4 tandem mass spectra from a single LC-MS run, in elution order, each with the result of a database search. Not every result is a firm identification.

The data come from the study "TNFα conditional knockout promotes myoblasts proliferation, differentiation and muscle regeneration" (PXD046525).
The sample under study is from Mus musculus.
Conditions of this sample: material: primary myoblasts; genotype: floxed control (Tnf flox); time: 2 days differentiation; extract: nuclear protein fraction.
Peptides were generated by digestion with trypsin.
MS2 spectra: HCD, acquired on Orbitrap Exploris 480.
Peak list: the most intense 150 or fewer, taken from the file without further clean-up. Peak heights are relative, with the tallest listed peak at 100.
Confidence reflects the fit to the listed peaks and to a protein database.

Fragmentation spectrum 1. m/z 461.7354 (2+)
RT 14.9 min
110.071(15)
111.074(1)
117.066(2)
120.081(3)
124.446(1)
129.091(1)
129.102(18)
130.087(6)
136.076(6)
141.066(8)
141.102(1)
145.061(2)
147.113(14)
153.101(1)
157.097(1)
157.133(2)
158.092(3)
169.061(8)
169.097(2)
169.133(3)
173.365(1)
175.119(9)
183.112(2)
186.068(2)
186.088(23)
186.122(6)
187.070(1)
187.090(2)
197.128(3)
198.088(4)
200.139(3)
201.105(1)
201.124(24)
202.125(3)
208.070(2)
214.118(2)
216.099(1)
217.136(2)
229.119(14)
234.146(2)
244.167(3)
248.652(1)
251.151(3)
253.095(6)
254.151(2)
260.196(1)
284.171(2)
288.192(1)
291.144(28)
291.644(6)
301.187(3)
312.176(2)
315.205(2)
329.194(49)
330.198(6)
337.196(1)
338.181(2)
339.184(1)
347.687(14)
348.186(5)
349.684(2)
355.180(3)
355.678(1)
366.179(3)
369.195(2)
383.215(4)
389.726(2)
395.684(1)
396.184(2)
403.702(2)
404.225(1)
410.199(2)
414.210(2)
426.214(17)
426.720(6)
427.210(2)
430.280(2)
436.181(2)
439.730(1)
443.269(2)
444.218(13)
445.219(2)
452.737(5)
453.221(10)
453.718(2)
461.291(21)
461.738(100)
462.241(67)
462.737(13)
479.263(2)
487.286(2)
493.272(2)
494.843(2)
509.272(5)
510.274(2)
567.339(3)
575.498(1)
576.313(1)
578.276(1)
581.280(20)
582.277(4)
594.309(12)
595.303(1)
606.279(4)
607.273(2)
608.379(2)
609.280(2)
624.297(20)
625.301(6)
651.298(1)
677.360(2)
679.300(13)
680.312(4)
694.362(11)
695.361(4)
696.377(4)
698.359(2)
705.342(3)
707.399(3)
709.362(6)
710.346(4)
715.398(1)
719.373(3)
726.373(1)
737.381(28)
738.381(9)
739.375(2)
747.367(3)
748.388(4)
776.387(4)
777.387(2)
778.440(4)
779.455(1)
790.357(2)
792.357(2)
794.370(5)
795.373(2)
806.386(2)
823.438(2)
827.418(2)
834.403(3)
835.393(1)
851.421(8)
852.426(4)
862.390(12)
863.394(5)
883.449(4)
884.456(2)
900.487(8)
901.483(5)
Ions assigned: -
Proposed peptide: none found
Several fragments fit a peptide of similar m/z: DIIHDPGR [z=2] - y1+ 175.119, b2+ 229.119, y3+ 329.194, y4+ 444.218, b4+ 479.263, y5+ 581.280, y6+ 694.362

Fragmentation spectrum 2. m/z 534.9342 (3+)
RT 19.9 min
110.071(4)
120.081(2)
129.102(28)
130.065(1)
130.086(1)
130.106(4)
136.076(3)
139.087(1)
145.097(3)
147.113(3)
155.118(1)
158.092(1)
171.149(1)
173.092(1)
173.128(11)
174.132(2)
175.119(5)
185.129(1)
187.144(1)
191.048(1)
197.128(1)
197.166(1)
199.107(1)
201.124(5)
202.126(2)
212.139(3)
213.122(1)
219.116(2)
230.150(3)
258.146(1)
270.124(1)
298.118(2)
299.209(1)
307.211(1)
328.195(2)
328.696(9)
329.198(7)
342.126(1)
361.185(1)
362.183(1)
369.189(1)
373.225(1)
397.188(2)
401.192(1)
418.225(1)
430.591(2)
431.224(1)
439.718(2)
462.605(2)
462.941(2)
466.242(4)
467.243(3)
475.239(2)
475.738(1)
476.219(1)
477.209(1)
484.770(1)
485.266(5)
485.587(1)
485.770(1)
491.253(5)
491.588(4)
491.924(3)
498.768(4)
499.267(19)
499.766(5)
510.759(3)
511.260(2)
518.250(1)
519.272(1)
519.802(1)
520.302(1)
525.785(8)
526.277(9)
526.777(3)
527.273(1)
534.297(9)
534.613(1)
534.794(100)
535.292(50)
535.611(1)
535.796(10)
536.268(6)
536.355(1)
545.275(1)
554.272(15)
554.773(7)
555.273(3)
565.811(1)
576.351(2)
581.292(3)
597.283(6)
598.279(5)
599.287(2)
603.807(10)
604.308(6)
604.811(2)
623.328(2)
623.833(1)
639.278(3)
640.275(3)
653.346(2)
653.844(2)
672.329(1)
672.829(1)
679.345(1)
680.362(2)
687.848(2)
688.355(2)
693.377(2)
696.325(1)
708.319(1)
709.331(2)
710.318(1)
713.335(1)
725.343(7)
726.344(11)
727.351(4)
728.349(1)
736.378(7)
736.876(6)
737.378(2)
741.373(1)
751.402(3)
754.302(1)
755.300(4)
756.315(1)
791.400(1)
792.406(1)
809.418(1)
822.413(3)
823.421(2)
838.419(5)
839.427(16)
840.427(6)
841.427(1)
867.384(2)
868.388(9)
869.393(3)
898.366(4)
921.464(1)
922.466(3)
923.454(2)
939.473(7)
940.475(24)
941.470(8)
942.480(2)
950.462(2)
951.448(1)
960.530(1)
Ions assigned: -
Proposed peptide: no peptide assigned
Several fragments fit a peptide of similar m/z: KTIQMGSFR [z=2] - y1+ 175.119, b2+ 230.150, y4+ 466.242, y5+ 597.283, y6+ 725.343, y7+ 838.419, y8+ 939.473

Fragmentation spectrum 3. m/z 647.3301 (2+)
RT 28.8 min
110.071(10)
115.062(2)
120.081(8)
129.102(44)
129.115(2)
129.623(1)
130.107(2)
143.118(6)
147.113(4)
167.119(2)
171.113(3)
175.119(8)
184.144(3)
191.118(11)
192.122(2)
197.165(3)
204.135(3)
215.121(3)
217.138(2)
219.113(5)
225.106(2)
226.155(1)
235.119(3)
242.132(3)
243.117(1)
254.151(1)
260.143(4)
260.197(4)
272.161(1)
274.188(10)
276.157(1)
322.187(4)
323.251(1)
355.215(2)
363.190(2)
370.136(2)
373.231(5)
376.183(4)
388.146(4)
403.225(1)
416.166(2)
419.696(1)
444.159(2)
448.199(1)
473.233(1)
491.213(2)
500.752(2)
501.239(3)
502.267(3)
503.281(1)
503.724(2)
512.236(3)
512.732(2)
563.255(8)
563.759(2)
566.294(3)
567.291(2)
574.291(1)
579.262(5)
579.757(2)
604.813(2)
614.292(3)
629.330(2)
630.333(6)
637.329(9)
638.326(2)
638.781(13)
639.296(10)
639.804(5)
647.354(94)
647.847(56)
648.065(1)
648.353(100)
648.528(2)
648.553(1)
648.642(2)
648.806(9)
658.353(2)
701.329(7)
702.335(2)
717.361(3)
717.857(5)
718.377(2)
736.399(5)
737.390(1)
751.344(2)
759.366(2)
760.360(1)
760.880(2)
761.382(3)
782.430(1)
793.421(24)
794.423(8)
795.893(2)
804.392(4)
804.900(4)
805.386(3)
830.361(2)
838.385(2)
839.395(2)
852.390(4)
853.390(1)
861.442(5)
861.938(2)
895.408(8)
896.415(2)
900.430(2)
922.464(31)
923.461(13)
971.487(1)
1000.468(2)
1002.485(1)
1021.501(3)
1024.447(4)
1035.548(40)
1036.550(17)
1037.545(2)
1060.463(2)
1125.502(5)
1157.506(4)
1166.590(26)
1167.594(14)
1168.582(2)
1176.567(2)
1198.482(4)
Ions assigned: -
Proposed peptide: none found

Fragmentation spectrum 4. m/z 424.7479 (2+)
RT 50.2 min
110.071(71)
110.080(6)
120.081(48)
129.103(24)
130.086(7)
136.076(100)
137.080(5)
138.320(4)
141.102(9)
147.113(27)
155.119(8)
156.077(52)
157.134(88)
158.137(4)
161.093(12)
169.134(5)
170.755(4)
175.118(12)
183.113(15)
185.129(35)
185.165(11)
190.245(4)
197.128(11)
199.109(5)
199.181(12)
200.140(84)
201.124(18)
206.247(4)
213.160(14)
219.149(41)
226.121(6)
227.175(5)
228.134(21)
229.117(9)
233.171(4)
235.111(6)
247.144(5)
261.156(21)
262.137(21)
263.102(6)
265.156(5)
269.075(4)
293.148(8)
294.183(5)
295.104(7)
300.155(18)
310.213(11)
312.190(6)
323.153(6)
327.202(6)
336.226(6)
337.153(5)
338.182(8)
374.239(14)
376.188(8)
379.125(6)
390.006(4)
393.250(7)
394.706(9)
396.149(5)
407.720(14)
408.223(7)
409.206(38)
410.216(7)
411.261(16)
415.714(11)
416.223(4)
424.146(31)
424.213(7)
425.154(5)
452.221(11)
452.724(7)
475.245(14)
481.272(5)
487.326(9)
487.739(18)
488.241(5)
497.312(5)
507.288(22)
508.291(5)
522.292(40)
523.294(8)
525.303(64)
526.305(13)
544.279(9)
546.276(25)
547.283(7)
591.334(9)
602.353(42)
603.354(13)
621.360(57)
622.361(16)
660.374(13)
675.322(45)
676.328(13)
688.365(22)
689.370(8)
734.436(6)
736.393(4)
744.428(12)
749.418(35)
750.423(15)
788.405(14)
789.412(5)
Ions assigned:
120.081: imm F
129.103: y1-H2O+
130.086: y1-NH3+
147.113: y1+
219.149: a2+
247.144: b2+
261.156: y2+
374.239: y3+
487.326: y4+
602.353: y5+
603.354: y5+ M+1
749.418: y6+
750.423: y6+ M+1
Proposed peptide: VFDLLNK, probability 95%
Species: Mus musculus
Stretches of unproven order: none